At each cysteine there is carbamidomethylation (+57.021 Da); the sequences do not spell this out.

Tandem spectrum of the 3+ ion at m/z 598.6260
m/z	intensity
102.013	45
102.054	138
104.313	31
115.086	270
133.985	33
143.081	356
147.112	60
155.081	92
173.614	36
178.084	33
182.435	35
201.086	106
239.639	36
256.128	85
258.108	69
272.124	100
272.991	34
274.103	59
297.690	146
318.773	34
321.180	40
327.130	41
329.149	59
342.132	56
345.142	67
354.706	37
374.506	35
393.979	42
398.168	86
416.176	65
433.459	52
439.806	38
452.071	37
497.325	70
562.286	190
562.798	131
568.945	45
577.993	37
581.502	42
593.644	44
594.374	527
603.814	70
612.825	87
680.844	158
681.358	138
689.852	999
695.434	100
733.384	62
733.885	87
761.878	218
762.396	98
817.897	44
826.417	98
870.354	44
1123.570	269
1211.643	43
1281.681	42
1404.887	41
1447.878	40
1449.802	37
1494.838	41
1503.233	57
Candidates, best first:
1. AAEGSPGTPDESTPPPRK, 99%
Modified residues: none
Elemental formula: C75H120N22O29
Calculated monoisotopic mass: 1792.8592 Da
Precursor error: -1.7 ppm
Matched intensity: 72%
Bonds covered: 10 of 17
Protein: LRP chaperone MESD (MESD, Q14696)
Order taken from the database: P6-G7, P9-S12, P15-R17
What each peak is:
m/z 102.054: immonium E
m/z 115.086: a2
m/z 143.081: b2
m/z 147.112: y1
m/z 155.081: int. PG
m/z 201.086: int. AE
m/z 256.128: int. PGT
m/z 258.108: int. AEG
m/z 272.124: b3
m/z 274.103: int. EGS
m/z 297.690: y5(2+)
m/z 329.149: b4
m/z 342.132: int. PDE
m/z 345.142: int. AEGS
m/z 398.168: b5-18
m/z 416.176: b5
m/z 497.325: y4
m/z 562.286: y10(2+)
m/z 594.374: y5
m/z 603.814: y11-18(2+)
m/z 612.825: y11(2+)
m/z 680.844: y13-18(2+)
m/z 689.852: y13(2+)
m/z 695.434: y6
m/z 761.878: y15(2+)
m/z 817.897: y16-17(2+)
m/z 1123.570: y10

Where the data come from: The analysed material came from Homo sapiens. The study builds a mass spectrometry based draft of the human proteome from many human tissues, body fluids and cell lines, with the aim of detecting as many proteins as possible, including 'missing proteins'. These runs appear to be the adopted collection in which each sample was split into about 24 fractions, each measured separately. Fragment ions were generated by HCD.